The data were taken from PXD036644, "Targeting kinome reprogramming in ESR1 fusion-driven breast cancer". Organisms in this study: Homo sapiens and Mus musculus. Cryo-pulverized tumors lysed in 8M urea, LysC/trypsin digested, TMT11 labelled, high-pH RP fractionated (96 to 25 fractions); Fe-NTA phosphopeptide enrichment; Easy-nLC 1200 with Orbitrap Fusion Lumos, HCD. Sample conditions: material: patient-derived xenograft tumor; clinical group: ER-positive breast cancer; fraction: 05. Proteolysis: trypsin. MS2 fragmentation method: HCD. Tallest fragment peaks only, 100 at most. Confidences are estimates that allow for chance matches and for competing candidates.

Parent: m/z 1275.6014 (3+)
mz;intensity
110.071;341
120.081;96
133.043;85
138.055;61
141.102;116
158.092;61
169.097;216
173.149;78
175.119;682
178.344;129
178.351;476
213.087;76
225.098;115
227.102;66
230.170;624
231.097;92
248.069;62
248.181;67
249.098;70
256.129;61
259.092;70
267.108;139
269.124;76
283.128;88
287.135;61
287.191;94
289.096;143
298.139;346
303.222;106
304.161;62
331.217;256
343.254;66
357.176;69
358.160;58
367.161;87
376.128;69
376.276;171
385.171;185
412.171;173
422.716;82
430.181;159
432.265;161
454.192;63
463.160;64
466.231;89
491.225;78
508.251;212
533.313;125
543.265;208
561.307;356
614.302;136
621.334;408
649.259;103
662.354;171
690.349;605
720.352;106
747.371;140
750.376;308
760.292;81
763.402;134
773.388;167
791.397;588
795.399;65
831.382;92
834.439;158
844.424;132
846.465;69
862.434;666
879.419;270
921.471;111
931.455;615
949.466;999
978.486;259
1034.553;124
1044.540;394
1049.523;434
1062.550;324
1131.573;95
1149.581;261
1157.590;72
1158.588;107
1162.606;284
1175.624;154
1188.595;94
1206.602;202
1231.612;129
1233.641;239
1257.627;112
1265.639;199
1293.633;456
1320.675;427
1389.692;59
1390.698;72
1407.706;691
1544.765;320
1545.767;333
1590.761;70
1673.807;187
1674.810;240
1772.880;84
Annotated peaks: 175.12 -> y(1); 304.16 -> y(2); 508.25 -> y(4); 621.33 -> y(5); 750.38 -> y(6); 879.42 -> y(7); 978.49 -> y(8); 1049.52 -> y(9); 1162.61 -> y(10); 1233.64 -> y(11); 1320.68 -> y(12); 1407.71 -> y(13); 1544.77 -> y(14); 1673.81 -> y(15); 1772.88 -> y(16); 331.22 -> b(1); 432.27 -> b(2); 561.31 -> b(3); 690.35 -> b(4); 791.40 -> b(5); 862.43 -> b(6); 949.47 -> b(7); 1062.55 -> b(8); 1149.58 -> b(9); 1206.60 -> b(10); 1293.63 -> b(11); 1390.70 -> b(12); 1590.76 -> b(14); 158.09 -> y(1)-NH3; 287.14 -> y(2)-NH3; 491.23 -> y(4)-NH3; 1389.69 -> y(13)-H2O; 773.39 -> b(5)-H2O; 844.42 -> b(6)-H2O; 931.46 -> b(7)-H2O; 1044.54 -> b(8)-H2O; 1131.57 -> b(9)-H2O; 1188.60 -> b(10)-H2O; 303.22 -> a(1); 533.31 -> a(3); 662.35 -> a(4); 763.40 -> a(5); 834.44 -> a(6); 921.47 -> a(7); 1034.55 -> a(8); 1265.64 -> a(11); 141.10 -> int PA-CO; 169.10 -> int PA; 213.09 -> int TE-H2O; 225.10 -> int HS; 231.10 -> int TE; 248.07 -> int SC[Carbamidomethyl]; 249.10 -> int EH-H2O; 256.13 -> int SPA; 259.09 -> int EE; 267.11 -> int EH; 289.10 -> int C[Carbamidomethyl]Q; 298.14 -> int PAE; 357.18 -> int QVE; 358.16 -> int VEE; 376.13 -> int SC[Carbamidomethyl]Q; 385.17 -> int SPAE; 463.16 -> int SSC[Carbamidomethyl]Q; 110.07 -> immonium H; 120.08 -> immonium F; 133.04 -> immonium C(cam); 230.17 -> tag ion; 1545.77 -> y(14) iso1; 1674.81 -> y(15) iso1
Sequences that fit: {"[TMT6plex]-TTEETASISGSPAESSC[Carbamidomethyl]QVEHSSALAVEELGFER": "near certain"}
Mods: a TMT 6/10/11-plex tag on the N-terminus and carbamidomethylation on C17; Formula: C156[13C]4H255N42[15N]O63S; Precursor mass error: -1.9 ppm; Backbone bonds with an ion: 28 of 33; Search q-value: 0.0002; Protein: Ubiquitin carboxyl-terminal hydrolase MINDY-3 (MINDY3, Q9H8M7); Residues: 115-148; Observed mass: 3823.782 Da; Order not fixed by the main ion series: A13-E14, S15-Q18, G31-F32